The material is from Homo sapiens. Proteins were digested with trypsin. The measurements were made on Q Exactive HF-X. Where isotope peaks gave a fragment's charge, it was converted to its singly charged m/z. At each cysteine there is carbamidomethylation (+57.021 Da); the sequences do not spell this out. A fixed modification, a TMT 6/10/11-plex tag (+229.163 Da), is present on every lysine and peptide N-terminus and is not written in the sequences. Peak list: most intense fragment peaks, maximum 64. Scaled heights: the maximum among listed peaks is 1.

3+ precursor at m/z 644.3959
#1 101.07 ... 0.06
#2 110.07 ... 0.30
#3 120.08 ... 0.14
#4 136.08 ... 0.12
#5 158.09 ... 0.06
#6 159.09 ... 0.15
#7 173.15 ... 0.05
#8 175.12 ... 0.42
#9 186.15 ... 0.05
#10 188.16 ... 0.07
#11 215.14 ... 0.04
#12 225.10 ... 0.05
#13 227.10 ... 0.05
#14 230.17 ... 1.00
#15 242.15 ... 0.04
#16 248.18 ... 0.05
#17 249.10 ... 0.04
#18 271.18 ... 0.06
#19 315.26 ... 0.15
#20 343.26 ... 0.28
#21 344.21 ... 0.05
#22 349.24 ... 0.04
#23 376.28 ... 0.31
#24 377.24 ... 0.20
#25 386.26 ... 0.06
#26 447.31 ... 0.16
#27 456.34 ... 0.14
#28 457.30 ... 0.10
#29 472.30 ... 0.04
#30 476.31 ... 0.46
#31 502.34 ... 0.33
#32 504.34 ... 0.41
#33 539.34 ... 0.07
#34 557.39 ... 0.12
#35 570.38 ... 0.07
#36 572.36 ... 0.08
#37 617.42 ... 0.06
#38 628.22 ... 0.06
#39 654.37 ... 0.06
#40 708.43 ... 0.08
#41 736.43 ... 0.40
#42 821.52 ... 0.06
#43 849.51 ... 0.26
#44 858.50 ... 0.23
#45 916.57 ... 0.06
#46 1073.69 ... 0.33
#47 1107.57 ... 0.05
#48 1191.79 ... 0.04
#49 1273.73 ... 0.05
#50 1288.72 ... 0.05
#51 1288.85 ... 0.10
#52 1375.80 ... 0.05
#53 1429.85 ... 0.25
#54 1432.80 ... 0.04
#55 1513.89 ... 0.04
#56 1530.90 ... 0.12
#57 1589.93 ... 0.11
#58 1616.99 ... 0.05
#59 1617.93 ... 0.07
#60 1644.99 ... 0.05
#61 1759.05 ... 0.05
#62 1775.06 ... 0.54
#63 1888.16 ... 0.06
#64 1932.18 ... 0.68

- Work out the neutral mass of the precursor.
  1930.166 Da, from (m/z − 1.00728) × 3.

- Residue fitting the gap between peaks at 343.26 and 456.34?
  Subtraction gives 113.08, which matches the residue mass of leucine or isoleucine (L/I) (113.08).

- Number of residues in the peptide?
  Residues: 12.

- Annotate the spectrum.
  175.12 (y1 +R) | 502.34 (y4 +TLL) | 1073.69 (y7 +VKD) | 343.26 (b1 +L) | 456.34 (b2 +L) | 557.39 (b3 +T) | 858.50 (b5 +WD) | 1429.85 (b8 +VKD) | 1530.90 (b9 +T) | 158.09 (y1-NH3) | 271.18 (y2-NH3) | 315.26 (a1) | 572.36 (DVK internal) | 159.09 (Imm-W) | 230.17 (intact tag)

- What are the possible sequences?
  1. LLTWDVKDTLLR	99%

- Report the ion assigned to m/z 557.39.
  Identity of m/z 557.39: b3 - the first 3 residues (LLT), charge 1+.

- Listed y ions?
  y1, y4 and y7.

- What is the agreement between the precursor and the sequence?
  Error +0.1 ppm vs. calculated m/z 644.3959.